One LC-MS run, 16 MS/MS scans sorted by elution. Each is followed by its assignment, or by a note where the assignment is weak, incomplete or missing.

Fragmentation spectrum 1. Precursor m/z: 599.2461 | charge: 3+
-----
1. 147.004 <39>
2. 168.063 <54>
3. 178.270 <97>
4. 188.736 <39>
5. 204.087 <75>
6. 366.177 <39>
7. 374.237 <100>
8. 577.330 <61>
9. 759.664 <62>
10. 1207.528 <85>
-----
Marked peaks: -
Peptide: no peptide assigned

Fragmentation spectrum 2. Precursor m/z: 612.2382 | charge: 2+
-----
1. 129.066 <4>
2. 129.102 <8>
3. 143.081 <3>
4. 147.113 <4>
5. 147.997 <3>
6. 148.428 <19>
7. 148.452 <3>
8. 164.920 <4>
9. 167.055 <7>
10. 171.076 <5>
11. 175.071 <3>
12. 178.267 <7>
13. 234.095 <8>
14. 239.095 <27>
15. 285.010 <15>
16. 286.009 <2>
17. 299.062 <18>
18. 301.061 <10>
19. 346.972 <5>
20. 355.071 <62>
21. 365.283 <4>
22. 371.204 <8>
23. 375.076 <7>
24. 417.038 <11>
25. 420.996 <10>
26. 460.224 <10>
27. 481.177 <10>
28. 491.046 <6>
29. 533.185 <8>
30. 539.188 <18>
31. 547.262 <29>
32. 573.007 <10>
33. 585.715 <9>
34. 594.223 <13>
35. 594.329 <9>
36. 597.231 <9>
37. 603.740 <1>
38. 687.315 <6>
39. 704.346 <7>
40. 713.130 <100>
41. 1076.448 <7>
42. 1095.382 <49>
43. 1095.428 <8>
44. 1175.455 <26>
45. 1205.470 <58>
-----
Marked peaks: -
Peptide: unidentified

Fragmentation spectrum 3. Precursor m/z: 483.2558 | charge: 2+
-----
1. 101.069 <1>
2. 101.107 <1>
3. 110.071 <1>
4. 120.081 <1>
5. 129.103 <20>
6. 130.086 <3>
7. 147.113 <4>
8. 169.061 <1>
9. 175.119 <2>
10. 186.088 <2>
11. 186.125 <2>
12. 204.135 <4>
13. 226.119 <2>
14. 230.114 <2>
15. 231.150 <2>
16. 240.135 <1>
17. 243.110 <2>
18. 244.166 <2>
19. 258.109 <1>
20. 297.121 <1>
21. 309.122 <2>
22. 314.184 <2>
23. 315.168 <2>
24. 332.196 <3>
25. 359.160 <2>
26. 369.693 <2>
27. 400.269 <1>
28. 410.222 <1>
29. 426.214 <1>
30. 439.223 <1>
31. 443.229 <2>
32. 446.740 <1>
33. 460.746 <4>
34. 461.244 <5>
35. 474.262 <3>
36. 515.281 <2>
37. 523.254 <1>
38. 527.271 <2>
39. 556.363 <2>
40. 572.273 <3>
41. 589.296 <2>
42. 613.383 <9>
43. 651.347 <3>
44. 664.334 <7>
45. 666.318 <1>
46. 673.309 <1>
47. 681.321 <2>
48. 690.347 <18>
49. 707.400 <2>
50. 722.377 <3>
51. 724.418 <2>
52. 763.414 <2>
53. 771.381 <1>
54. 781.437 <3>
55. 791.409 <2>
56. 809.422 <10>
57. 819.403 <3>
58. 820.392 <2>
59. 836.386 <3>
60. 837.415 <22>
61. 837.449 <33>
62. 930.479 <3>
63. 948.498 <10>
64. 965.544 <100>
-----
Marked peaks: 147.113 [y1 +K] | 204.135 [y2 +G] | 332.196 [y3 +Q] | 589.296 [y5 +QE] | 690.347 [y6 +T] | 837.415 [y7 +F] | 819.403 [b7] | 129.103 [y1-H2O] | 130.086 [y1-NH3] | 186.125 [y2-H2O] | 314.184 [y3-H2O] | 315.168 [y3-NH3] | 443.229 [y4-H2O] | 572.273 [y5-NH3] | 820.392 [y7-NH3] | 101.107 [a1] | 791.409 [a7] | 359.160 [internal-TQE] | 120.081 [imm F]
Peptide: KFTQEQGK (0.99)

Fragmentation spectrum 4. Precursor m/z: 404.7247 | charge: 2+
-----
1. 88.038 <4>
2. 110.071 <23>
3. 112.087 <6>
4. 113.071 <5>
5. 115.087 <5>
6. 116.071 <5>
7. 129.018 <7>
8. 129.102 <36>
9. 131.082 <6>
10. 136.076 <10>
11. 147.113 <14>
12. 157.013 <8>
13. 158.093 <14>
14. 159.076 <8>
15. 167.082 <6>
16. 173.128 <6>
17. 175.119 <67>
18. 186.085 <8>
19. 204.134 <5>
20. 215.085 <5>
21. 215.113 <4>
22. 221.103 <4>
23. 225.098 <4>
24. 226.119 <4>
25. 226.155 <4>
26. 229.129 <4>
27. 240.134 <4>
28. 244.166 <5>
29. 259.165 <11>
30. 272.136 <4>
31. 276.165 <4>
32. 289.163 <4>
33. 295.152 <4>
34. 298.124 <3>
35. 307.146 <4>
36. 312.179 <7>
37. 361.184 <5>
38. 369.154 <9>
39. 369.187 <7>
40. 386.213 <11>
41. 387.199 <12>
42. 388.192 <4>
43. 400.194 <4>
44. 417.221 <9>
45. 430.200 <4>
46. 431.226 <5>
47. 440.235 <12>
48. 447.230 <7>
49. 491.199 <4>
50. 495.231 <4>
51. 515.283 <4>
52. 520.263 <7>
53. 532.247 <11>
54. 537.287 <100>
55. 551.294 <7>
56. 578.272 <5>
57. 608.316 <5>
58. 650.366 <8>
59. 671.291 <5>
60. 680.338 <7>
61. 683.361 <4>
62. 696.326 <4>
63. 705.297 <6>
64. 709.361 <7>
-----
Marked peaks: 175.119 [y1 +R] | 312.179 [y2 +H] | 440.235 [y3 +Q] | 537.287 [y4 +P] | 650.366 [y5 +L] | 159.076 [b2 +GT] | 158.093 [y1-NH3] | 295.152 [y2-NH3] | 520.263 [y4-NH3] | 131.082 [a2] | 244.166 [a3] | 226.119 [internal-PQ] | 110.071 [imm H] | 112.087 [imm R-NH3]
Peptide: GTLPQHR (0.80) or other (0.20)

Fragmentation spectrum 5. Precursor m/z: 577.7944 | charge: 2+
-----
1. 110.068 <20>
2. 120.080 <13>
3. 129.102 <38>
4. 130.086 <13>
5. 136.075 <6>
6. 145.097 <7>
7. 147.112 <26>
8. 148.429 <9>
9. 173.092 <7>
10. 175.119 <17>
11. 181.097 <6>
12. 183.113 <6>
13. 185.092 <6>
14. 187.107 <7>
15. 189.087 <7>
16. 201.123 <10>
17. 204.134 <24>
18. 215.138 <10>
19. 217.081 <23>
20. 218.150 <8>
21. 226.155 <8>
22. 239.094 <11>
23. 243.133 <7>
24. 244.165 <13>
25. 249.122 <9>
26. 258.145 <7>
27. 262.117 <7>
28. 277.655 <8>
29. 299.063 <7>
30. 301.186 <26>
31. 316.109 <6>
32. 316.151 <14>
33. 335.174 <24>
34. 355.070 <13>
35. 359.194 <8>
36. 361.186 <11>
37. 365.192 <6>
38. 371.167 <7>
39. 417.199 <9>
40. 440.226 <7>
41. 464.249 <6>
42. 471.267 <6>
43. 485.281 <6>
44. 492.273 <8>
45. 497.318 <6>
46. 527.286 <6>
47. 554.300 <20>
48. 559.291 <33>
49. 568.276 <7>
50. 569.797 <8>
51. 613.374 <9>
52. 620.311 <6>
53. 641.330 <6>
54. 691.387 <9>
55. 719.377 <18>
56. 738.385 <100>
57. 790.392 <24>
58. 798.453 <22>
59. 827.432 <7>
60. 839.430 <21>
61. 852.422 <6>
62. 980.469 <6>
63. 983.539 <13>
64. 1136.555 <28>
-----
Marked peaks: -
Peptide: no reliable match

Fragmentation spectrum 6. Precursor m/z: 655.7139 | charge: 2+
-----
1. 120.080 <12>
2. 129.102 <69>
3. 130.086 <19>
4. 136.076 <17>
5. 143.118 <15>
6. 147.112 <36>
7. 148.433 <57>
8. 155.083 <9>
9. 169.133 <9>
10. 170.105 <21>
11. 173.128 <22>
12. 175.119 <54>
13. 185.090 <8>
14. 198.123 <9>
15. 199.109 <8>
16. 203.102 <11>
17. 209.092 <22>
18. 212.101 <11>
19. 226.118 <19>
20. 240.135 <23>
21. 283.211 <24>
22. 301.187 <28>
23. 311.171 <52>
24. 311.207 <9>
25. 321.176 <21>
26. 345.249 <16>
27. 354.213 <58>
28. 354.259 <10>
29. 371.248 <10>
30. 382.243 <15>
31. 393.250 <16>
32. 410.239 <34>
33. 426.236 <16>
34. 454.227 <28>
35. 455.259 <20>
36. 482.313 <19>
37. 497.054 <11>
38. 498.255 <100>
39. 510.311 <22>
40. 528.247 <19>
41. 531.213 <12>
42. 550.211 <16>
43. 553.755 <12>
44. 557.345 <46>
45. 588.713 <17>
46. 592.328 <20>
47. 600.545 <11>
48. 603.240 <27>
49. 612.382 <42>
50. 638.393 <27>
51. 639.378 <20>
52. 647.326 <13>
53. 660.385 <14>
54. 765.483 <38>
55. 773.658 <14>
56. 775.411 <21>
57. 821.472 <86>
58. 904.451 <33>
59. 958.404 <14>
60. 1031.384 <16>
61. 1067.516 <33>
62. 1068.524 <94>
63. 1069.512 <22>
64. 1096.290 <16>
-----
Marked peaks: -
Peptide: unassigned

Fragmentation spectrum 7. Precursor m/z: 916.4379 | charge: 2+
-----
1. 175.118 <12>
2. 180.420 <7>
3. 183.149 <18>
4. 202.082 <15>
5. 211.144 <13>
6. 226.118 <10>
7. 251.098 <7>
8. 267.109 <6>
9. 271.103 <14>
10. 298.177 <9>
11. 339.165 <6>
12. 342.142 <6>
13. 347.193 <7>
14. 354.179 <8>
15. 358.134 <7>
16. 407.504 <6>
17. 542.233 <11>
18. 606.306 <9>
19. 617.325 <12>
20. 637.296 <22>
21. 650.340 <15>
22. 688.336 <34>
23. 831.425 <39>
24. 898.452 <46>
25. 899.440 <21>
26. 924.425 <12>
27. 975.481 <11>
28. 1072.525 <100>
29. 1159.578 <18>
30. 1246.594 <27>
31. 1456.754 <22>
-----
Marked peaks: 606.306 [y5] | 831.425 [y7 +PQ] | 975.481 [y9 +GS] | 1072.525 [y10 +P] | 1159.578 [y11 +S] | 1246.594 [y12 +S] | 1456.754 [y14 +PL] | 202.082 [b2 +SN] | 271.103 [b3-H2O] | 358.134 [b4-H2O] | 183.149 [internal-PL-CO] | 211.144 [internal-PL] | 226.118 [internal-PQ] | 298.177 [internal-SPL] | 339.165 [internal-PGSP] | 354.179 [internal-PQQ]
Peptide: SNSSPLSSPGSPQQETTK (0.90)

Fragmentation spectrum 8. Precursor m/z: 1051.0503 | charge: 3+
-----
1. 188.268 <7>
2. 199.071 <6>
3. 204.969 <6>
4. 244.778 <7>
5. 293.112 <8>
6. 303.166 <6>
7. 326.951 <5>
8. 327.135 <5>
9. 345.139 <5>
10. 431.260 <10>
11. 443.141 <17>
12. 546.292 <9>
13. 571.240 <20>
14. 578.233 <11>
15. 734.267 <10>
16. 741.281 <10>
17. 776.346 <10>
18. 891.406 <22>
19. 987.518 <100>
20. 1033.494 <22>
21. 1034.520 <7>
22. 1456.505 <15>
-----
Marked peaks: -
Peptide: unassigned

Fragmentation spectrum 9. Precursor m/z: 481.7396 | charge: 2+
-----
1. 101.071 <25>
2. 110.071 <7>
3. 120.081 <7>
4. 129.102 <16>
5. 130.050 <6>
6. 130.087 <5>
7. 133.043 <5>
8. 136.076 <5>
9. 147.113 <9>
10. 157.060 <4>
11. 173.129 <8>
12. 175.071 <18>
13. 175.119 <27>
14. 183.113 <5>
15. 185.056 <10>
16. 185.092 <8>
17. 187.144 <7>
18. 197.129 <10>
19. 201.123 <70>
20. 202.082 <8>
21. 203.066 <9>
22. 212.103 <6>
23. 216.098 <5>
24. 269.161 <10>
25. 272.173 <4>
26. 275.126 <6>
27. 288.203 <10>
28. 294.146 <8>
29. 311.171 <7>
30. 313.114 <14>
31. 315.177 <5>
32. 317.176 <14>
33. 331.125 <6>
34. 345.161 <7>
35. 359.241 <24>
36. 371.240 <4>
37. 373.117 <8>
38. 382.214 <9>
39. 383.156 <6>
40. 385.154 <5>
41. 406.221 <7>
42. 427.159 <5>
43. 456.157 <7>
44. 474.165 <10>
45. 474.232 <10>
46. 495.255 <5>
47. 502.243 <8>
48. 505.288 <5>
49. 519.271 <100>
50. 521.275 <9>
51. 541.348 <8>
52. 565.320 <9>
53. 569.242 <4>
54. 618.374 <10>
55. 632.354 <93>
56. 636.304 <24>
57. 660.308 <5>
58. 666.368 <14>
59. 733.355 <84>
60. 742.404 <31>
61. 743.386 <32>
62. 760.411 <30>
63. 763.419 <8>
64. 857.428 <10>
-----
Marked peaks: 175.119 [y1 +R] | 288.203 [y2 +L] | 359.241 [y3 +A] | 519.271 [y4 +C(+57.02)] | 632.354 [y5 +L] | 760.411 [y6 +Q] | 203.066 [b2 +DS] | 331.125 [b3 +Q] | 502.243 [y4-NH3] | 743.386 [y6-NH3] | 185.056 [b2-H2O] | 313.114 [b3-H2O] | 175.071 [a2] | 216.098 [internal-SQ] | 345.161 [internal-LC(+57.02)A] | 101.071 [imm Q] | 133.043 [imm C(cam)]
Peptide: DSQLC(+57.02)ALR (0.95)

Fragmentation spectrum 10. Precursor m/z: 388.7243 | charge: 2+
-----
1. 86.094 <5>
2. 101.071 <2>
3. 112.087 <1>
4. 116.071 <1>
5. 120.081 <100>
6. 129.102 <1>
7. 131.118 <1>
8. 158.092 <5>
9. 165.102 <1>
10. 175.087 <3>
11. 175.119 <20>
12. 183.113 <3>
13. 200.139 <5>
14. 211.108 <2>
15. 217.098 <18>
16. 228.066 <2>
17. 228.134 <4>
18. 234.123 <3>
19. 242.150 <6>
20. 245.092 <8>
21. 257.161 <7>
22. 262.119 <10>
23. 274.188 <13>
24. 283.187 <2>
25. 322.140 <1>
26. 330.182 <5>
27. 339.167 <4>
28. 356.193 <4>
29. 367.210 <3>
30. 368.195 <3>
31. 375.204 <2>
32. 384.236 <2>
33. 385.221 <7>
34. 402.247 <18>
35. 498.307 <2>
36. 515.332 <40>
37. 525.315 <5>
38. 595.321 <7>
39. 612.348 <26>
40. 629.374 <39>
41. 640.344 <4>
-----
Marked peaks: -
Peptide: not identified

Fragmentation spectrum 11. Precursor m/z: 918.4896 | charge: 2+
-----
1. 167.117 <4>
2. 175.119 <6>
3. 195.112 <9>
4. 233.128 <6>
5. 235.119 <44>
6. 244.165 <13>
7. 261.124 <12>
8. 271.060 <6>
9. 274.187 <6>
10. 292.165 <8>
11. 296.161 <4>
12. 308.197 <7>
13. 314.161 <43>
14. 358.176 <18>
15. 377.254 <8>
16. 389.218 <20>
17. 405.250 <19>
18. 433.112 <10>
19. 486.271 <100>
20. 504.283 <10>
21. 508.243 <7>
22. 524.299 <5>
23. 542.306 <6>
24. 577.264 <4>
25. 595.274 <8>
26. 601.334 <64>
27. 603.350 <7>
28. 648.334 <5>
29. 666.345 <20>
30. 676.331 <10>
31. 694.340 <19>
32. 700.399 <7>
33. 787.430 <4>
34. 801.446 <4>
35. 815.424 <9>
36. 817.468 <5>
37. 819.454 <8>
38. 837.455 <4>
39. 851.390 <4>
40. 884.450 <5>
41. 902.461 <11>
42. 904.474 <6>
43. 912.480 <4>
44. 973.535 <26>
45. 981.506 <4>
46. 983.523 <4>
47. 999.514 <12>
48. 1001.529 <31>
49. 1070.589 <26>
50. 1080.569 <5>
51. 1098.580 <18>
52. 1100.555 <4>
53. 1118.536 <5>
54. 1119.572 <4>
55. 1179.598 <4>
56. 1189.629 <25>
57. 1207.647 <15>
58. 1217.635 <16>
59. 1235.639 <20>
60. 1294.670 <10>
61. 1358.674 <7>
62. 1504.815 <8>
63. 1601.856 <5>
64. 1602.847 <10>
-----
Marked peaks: -
Peptide: none found

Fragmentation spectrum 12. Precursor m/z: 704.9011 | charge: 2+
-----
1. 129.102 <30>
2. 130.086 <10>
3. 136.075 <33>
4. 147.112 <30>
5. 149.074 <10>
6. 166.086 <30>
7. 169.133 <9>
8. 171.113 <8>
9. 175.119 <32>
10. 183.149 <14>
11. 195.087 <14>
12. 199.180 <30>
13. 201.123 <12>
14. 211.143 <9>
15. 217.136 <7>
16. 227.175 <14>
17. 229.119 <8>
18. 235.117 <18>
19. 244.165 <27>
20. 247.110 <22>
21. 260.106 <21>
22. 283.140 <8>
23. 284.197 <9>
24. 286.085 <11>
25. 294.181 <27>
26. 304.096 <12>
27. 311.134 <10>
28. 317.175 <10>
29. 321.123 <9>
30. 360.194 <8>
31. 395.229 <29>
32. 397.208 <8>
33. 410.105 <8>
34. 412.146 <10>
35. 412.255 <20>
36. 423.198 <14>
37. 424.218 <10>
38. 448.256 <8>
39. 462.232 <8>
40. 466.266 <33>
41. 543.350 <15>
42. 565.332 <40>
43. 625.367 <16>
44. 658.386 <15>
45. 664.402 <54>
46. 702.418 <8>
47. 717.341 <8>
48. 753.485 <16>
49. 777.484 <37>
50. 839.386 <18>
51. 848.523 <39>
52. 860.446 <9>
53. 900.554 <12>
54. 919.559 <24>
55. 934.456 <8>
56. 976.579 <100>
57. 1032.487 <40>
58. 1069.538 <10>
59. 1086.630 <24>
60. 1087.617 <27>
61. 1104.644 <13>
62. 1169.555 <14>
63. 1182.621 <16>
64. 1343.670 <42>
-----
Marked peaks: 147.112 [y1 +K] | 1069.538 [y9] | 1182.621 [y10 +I] | 227.175 [b2 +II] | 129.102 [y1-H2O] | 130.086 [y1-NH3] | 199.180 [a2] | 136.075 [imm Y]
Peptide: IIIDTTSLEYIK (0.60) or other (0.40)

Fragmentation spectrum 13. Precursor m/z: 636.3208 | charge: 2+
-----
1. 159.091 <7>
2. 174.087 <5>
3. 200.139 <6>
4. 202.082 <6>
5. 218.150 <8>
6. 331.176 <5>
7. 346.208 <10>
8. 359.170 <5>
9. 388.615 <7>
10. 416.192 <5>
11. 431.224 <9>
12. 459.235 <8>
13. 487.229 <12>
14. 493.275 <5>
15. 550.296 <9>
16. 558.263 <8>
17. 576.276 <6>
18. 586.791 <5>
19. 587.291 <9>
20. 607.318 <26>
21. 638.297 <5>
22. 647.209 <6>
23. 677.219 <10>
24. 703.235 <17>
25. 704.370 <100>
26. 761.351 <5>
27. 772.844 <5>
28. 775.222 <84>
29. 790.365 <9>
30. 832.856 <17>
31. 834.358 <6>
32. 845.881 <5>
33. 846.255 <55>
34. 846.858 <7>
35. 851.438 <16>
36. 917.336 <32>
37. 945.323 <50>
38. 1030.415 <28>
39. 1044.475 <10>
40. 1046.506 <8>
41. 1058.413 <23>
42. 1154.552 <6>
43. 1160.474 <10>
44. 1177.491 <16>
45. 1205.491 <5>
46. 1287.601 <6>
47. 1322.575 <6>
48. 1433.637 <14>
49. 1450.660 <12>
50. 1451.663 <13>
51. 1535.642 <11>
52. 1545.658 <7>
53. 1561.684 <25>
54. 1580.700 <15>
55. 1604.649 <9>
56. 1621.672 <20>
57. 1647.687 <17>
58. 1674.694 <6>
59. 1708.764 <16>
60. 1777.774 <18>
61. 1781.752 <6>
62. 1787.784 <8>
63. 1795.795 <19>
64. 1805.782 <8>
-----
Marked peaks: -
Peptide: unidentified

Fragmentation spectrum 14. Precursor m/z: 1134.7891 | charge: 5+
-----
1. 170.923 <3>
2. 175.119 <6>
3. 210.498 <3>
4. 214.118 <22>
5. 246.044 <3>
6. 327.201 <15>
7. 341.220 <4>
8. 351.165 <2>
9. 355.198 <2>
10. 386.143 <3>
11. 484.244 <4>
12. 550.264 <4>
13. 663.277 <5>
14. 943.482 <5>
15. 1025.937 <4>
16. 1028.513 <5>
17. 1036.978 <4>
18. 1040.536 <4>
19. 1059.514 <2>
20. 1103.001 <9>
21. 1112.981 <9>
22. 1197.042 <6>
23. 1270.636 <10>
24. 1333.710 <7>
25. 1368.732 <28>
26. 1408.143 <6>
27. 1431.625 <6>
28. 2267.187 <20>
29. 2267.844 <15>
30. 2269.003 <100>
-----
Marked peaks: -
Peptide: no reliable match

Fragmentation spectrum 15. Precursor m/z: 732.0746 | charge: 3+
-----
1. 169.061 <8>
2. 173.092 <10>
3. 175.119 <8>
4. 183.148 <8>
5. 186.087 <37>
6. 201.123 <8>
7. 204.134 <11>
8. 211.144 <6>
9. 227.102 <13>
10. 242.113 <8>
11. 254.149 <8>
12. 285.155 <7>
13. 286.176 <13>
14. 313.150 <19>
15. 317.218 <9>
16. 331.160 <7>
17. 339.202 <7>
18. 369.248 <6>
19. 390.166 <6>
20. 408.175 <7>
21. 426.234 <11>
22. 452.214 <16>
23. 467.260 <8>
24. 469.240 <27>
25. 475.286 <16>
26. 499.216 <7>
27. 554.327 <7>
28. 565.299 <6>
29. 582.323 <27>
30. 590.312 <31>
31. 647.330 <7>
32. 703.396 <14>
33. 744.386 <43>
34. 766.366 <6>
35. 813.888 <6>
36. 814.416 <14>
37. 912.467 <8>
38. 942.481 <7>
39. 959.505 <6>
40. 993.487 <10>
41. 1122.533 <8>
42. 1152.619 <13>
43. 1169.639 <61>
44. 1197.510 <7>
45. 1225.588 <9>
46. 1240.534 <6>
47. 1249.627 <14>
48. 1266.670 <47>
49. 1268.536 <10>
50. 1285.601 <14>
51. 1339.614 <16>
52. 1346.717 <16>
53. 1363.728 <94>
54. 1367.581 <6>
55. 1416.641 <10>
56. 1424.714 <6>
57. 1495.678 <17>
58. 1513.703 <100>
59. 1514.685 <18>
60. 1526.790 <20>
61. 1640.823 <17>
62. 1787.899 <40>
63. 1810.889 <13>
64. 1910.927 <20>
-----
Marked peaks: -
Peptide: no confident match

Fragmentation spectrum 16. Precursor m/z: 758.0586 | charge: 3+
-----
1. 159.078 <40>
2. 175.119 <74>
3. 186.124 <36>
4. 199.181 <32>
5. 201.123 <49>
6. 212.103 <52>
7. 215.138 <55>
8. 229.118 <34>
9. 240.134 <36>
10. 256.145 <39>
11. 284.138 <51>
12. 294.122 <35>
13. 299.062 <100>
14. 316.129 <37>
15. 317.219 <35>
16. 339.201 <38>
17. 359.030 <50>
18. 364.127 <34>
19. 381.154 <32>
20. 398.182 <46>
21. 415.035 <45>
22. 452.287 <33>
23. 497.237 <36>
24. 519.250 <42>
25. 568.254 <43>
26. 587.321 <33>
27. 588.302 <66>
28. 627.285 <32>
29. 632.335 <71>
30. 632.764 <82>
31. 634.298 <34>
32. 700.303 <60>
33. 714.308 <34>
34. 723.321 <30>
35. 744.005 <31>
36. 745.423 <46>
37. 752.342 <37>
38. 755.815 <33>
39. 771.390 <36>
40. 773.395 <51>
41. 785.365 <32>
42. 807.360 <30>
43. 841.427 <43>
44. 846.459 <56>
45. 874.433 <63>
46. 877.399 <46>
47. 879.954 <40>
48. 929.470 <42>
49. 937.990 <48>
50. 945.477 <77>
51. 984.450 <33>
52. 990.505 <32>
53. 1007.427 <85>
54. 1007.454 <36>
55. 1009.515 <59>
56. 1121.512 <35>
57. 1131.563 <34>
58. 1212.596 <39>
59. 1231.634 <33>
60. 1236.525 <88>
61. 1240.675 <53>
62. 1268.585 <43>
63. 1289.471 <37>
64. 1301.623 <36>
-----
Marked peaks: -
Peptide: no confident match

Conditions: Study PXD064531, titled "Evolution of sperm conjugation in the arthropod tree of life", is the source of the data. The study traces how sperm conjugation evolved across arthropods and uses comparative proteomics of spermatostyles (sperm conjugate structures) from true bugs to test for molecular convergence with beetles. Spermatostyles pooled from several males were prepared in two replicate samples per species, each split into four gel slices. Proteins were cut into peptides with trypsin. Instrument: Orbitrap Fusion Lumos.